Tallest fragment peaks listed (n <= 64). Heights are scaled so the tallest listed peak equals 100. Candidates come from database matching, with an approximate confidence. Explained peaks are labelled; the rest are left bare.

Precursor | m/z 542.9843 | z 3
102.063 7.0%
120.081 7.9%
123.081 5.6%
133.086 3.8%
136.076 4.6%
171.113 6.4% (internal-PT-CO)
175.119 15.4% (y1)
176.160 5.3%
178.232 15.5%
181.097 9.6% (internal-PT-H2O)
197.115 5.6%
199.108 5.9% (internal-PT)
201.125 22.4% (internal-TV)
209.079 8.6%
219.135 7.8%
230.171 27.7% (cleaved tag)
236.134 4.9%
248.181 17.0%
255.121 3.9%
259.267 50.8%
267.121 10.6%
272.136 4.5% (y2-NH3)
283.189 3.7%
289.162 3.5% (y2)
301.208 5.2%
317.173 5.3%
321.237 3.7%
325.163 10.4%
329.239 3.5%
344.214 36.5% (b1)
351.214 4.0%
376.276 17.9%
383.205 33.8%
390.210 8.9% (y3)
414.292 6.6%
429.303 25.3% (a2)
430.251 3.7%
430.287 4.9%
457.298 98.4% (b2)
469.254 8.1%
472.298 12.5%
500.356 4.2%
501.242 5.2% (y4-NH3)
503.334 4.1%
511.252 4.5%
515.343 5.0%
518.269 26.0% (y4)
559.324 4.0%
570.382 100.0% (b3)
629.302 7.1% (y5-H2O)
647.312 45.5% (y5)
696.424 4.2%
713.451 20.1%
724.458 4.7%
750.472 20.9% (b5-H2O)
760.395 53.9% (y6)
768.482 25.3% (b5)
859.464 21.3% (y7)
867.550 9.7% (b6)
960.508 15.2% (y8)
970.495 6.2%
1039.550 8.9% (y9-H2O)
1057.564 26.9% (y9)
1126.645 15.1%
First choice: [+229.1629]-NLIPTVIEQTNR
Probability: 99%
Lower-ranked matches: nothing close
PTMs: a TMT 6/10/11-plex tag on the N-terminus | Molecular formula: C68[13C]4H124N19[15N]O22 | Intensity explained: 64% | Bond coverage: 11 of 11 | Source protein: ATP-dependent Clp protease proteolytic subunit (clpP, P80244) | Protein's organism: Bacillus subtilis

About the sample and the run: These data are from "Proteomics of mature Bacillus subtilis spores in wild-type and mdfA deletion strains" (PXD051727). Taxon: Bacillus subtilis PY79. Proteolysis was carried out with trypsin. Acquisition instrument: Orbitrap Fusion.